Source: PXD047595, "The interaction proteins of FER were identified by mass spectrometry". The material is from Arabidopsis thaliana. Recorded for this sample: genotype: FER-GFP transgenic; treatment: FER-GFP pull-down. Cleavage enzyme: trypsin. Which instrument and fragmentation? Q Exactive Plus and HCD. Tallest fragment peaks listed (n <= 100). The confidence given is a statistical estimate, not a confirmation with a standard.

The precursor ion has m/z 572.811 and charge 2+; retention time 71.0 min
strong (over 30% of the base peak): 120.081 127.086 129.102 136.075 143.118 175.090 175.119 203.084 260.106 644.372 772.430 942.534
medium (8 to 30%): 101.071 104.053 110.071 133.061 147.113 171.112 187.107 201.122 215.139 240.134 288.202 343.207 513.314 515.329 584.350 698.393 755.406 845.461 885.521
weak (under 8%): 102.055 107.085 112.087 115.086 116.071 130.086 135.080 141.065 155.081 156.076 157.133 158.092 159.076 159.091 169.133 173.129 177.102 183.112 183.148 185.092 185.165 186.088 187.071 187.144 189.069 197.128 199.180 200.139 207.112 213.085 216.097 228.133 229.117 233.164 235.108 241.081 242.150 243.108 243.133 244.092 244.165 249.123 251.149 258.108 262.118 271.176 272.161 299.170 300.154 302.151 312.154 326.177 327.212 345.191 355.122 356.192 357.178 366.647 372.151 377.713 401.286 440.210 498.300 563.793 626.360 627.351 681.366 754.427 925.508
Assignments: 175.119 = y1+ | 288.202 = y2+ | 401.286 = y3+ | 515.329 = y4+ | 644.372 = y5+ | 772.430 = y6+ | 885.521 = y7+ | 942.534 = y8+ | 203.084 = b2+ | 260.106 = b3+ | 158.092 = y1-NH3+ | 271.176 = y2-NH3+ | 498.300 = y4-NH3+ | 626.360 = y5-H2O+ | 627.351 = y5-NH3+ | 755.406 = y6-NH3+ | 377.713 = y6-H2O++ | 925.508 = y8-NH3+ | 175.090 = a2+ | 299.170 = internal GLQ | 302.151 = internal MGL | 357.178 = internal ENL | 372.151 = internal QEN | 101.071 = immonium Q | 102.055 = immonium E | 104.053 = immonium M | 112.087 = immonium R-NH3
Top candidate: AMGLQENLLR
Confidence: 99%
Formula: C48H85N15O15S
Intensity explained: 41%
Cleavages seen: 8 of 9
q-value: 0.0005
Specificity: one end was not made by the enzyme